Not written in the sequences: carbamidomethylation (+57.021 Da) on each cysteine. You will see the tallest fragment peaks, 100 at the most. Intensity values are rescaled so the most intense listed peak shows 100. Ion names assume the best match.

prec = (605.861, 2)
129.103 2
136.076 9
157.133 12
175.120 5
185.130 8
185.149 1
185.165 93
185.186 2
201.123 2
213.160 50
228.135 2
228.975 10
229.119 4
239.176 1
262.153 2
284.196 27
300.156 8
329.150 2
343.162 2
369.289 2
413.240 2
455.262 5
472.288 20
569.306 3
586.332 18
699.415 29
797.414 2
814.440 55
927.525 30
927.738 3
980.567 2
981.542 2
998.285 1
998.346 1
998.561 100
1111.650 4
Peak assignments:
y1 +R	175.120
y2 +S	262.153
y4 +PL	472.288
y5 +N	586.332
y6 +L	699.415
y7 +D	814.440
y8 +I	927.525
y9 +A	998.561
y10 +I	1111.650
b2 +VI	213.160
b3 +A	284.196
y4-NH3	455.262
y5-NH3	569.306
y7-NH3	797.414
y9-NH3	981.542
a2	185.165
int(IA-CO)	157.133
int(IA)	185.130
int(LS)	201.123
int(LN)	228.135
int(ID)	229.119
int(AID)	300.156
int(DLN)	343.162
int(IAID)	413.240
Ranked matches:
* VIAIDLNPLSR - 0.70
* VIAIDINPLSR - 0.25
I/L variants: identical fragment masses.
Precursor neutral mass: 1209.707 Da

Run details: The sample: organism: Metallosphaera javensis; material: whole cells; treatment: none (host monoculture). The protein sample was treated with trypsin for digestion. These are HCD spectra acquired on Orbitrap Exploris 480.